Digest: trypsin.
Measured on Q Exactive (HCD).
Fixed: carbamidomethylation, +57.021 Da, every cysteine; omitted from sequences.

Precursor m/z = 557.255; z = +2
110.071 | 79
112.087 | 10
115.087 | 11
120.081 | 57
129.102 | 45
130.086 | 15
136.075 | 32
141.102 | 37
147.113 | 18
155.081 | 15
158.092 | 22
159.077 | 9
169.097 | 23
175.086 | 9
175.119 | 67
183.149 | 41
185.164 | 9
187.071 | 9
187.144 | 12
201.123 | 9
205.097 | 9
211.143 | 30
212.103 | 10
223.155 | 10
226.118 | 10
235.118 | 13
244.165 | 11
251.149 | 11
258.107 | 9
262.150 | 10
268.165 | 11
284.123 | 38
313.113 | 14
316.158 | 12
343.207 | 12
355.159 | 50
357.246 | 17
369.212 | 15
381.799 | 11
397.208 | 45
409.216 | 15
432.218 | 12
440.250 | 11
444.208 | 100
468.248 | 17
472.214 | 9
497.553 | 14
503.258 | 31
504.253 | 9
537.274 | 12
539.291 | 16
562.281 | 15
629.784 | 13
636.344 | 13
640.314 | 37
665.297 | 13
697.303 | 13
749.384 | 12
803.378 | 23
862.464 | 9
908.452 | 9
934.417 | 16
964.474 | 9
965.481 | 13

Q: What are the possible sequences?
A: EGSGM[Oxidation]VQFSR
Confidence in the match: firm

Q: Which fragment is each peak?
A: R-NH3 immonium (112.087) | F immonium (120.081) | y1-NH3 (158.092) | a2 (159.077) | y1 (175.119) | b2 (187.071) | y2 (262.150) | b4-H2O (313.113) | y3 (409.216) | y4 (537.274) | y5 (636.344)

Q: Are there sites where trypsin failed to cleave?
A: No missed sites.

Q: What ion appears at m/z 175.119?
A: The peak at m/z 175.119 is y1: the last residue (R), charge 1+.

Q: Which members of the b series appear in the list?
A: b2.